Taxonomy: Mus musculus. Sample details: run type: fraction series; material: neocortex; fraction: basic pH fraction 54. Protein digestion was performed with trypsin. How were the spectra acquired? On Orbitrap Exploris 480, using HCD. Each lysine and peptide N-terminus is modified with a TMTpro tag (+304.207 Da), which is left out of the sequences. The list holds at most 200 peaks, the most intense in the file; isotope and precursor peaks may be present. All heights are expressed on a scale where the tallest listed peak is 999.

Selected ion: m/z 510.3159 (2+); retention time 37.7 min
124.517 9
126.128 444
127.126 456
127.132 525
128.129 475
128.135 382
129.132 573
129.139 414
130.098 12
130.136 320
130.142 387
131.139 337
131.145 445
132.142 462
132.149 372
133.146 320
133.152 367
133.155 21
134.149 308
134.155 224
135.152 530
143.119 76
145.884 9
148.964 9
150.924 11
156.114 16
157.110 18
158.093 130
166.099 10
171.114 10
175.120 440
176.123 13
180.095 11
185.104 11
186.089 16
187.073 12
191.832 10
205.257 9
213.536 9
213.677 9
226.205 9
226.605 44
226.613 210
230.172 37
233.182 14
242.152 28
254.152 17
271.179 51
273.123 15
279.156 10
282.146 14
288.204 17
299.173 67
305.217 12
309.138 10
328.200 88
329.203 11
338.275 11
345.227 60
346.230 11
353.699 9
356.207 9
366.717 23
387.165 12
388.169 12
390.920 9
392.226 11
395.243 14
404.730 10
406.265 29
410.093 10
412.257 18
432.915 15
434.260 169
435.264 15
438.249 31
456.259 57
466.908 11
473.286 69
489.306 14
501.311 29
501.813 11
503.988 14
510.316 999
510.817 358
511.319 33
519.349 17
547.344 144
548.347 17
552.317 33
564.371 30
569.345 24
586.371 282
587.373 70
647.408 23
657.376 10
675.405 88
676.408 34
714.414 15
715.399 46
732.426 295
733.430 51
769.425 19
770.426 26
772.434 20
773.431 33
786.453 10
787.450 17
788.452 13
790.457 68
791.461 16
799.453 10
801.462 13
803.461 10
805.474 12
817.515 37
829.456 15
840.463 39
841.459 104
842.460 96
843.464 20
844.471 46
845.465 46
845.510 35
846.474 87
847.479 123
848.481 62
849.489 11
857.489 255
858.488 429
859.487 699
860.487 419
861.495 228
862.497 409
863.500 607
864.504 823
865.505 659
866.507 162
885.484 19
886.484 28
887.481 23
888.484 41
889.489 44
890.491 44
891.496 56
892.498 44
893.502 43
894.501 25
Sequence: ELAGAVR
Probability: 55%
Marked peaks:
175.120: y1
345.227: y3
473.286: y5
586.371: y6
434.260: b1
547.344: b2
675.405: b4
845.510: b6
157.110: y1-H2O
158.093: y1-NH3
328.200: y3-NH3
456.259: y5-NH3
569.345: y6-NH3
406.265: a1
519.349: a2
647.408: a4
817.515: a6
501.311: p-H2O²⁺
510.316: p²⁺
242.152: internal LAG
299.173: internal AGAV
305.217: cleaved tag
126.128: reporter
127.126: reporter
127.132: reporter
128.129: reporter
128.135: reporter
129.132: reporter
129.139: reporter
130.136: reporter
130.142: reporter
131.139: reporter
131.145: reporter
132.142: reporter
132.149: reporter
133.146: reporter
133.152: reporter
133.155: reporter
134.149: reporter
134.155: reporter
135.152: reporter
176.123: y1 isotope
329.203: y3-NH3 isotope
346.230: y3 isotope
435.264: b1 isotope
501.813: p-H2O²⁺ isotope
510.817: p²⁺ isotope
511.319: p²⁺ 2nd isotope
548.347: b2 isotope
587.373: y6 isotope
676.408: b4 isotope